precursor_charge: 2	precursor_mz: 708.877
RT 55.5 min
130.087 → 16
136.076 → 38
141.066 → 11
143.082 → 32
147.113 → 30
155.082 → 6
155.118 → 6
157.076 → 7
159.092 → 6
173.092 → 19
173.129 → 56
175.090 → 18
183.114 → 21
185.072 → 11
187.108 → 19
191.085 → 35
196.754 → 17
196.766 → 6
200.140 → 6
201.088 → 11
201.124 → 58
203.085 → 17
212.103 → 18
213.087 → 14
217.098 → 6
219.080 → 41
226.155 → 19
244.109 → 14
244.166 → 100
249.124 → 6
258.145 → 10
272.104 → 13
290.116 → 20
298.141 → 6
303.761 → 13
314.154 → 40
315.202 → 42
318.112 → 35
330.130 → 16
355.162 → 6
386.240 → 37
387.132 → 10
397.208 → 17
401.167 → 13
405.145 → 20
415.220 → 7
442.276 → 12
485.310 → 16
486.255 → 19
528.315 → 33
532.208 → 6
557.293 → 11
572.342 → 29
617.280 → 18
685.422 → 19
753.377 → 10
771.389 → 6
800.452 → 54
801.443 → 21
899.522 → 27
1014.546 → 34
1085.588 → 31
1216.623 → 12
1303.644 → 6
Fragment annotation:
- 130.087: y1-NH3
- 143.082: internal AA
- 147.113: y1
- 173.129: a2
- 175.090: internal MA-CO
- 183.114: b2-H2O
- 187.108: internal SV
- 191.085: internal SM-CO
- 201.124: b2
- 203.085: internal MA
- 219.080: internal SM
- 226.155: y2-H2O
- 244.166: y2
- 258.145: internal SVA
- 272.104: internal SMA-H2O
- 290.116: internal SMA
- 314.154: b3-H2O
- 315.202: y3
- 318.112: internal MAD
- 330.130: internal DVD
- 386.240: y4
- 401.167: internal ADVD
- 405.145: internal SMAD
- 415.220: internal VDLS
- 485.310: y5
- 572.342: y6
- 685.422: y7
- 800.452: y8
- 899.522: y9
- 1014.546: y10
- 1085.588: y11
- 1216.623: y12
- 1303.644: y13
Peptide: ISMADVDLSVAAPK
Certainty: 0.99
PTMs: none | Theoretical neutral mass: 1415.7330 Da | Measured neutral mass: 1415.739 Da

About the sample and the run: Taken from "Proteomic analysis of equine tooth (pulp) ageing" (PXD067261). Species of origin: Equus caballus. The sample: material: dental pulp of cheek tooth; extract: guanidine hydrochloride extract. The proteins underwent trypsin digestion. These spectra were measured on Q Exactive HF.